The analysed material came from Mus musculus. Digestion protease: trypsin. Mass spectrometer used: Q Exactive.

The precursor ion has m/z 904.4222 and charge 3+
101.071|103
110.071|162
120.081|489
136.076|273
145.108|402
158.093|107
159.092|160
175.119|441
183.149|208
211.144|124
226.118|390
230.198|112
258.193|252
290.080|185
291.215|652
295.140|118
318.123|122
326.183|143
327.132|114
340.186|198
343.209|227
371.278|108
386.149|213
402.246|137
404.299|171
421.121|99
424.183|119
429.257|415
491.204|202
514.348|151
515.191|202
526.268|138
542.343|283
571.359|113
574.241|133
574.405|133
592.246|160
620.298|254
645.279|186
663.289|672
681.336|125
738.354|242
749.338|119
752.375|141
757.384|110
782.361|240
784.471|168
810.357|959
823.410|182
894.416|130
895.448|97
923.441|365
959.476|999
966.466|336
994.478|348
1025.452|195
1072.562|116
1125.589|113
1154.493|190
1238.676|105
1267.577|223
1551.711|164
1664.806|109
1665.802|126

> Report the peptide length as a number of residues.
Residue count: 21.

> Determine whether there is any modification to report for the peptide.
Yes. Modification entry: an iTRAQ 4-plex tag on the N-terminus, carbamidomethylation on C1, carbamidomethylation on C11 and carbamidomethylation on C20.

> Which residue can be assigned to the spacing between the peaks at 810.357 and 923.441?
The spacing of 113.084 matches leucine or isoleucine (L/I), whose residue mass is 113.084.

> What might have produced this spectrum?
* (itraq4)-C(cam)GETAFIAPQC(cam)EMIPIEWVC(cam)R (99%)

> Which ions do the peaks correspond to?
959.476 -> y7, 810.357 -> b6, 663.289 -> b5, 120.081 -> imm. F, 175.119 -> y1, 145.108 -> whole tag, 923.441 -> b7, 994.478 -> b8, 620.298 -> y4, 782.361 -> a6, 386.149 -> int(PQC(cam)), 515.191 -> int(PQC(cam)E), 491.204 -> b3, 340.186 -> int(PIE), 645.279 -> b5-H2O, 159.092 -> imm. W, 592.246 -> b4, 526.268 -> int(PIEW), 574.241 -> b4-H2O, 318.123 -> y2-NH3, 749.338 -> y5, 1072.562 -> y8, 158.093 -> y1-NH3, 101.071 -> imm. Q, 421.121 -> int(C(cam)EM), 895.448 -> a7